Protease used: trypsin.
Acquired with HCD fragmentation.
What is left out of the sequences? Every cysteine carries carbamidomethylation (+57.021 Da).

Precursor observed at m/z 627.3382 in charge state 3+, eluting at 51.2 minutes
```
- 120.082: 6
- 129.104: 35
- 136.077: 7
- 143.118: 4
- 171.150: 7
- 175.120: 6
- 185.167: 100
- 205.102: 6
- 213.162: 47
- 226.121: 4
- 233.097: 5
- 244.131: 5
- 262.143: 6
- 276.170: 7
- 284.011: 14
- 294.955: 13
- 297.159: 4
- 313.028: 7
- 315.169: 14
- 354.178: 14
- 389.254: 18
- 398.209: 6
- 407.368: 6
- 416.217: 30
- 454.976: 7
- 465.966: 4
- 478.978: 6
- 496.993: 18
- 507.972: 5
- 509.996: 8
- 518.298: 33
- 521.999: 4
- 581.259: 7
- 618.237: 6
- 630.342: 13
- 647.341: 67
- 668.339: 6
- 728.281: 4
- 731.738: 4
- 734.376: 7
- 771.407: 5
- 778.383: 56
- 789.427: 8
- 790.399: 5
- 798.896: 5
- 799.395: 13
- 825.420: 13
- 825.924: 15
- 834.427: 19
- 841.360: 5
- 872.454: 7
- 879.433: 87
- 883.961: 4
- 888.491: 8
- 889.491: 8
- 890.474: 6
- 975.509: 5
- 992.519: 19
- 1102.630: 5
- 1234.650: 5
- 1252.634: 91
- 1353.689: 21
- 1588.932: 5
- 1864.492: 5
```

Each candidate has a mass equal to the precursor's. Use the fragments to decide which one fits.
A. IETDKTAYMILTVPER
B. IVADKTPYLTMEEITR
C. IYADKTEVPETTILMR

B, that is, IVADKTPYLTMEEITR.

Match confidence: 0.99
Peak assignments: 185.167 is a(2); 1252.634 is y(10); 879.433 is y(7); 647.341 is y(5); 778.383 is y(6); 213.162 is b(2); 518.298 is y(4); 416.217 is ADKT internal; 1353.689 is y(11); 992.519 is y(8); 834.427 is y(14)++; 389.254 is y(3); 825.924 is y(14)-H2O++ isotope; 315.169 is y(5)-H2O++; 825.420 is y(14)-H2O++; 889.491 is b(8) isotope; 888.491 is b(8); 276.170 is y(2); 136.077 is imm(Y); 205.102 is TM-CO internal; 175.120 is y(1); 668.339 is y(11)-H2O++; 233.097 is TM internal; 244.131 is DK internal; 1102.630 is b(10); 790.399 is y(13)-NH3++; 883.961 is y(15)++